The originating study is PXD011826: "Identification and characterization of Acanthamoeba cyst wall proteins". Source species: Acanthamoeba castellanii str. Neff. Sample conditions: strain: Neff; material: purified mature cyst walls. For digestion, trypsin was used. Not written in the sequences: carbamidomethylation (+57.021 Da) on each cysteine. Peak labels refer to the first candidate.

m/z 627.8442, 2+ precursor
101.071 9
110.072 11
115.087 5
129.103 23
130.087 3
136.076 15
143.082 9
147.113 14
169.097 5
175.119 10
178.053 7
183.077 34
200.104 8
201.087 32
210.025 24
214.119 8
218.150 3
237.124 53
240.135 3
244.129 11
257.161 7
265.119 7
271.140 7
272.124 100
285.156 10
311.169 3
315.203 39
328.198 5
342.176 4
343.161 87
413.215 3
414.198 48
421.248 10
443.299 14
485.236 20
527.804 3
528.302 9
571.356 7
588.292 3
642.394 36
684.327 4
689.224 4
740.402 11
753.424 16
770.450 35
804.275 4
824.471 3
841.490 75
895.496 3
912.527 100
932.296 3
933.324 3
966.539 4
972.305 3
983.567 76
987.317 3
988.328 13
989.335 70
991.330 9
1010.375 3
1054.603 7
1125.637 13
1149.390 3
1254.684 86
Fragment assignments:
b3+	272.124
y9+	912.527
b4+	343.161
precursor+	1254.684
y10+	983.567
y8+	841.490
b5+	414.198
y3+	315.203
y6+	642.394
y7+	770.450
b2-H2O+	183.077
b2+	201.087
y1-H2O+	129.103
b6+	485.236
y7-NH3+	753.424
y4+	443.299
y1+	147.113
y12+	1125.637
a3+	244.129
y8++	421.248
AAAA internal	285.156
AA internal	143.082
imm Q	101.071
AAA internal	214.119
AQ internal	200.104
y5+	571.356
AAQ internal	271.140
QK internal	257.161
y11+	1054.603
PA internal	169.097
AA-CO internal	115.087
AQK internal	328.198
b8+	684.327
y10-NH3+	966.539
AAAQ internal	342.176
y1-NH3+	130.087
y11++	527.804
y9-NH3+	895.496
y2+	218.150
Assignment: (ac)-SAAAAAQAQKPAK - secure
Modifications: acetylation on the N-terminus
Molecular formula: C53H91N17O18
Monoisotopic mass: 1253.6728 Da
Share of listed intensity explained: 78%
Backbone bonds with an ion: 12 of 12
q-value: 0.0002
Neutral mass: 1253.674 Da
Residues the ladder does not order: none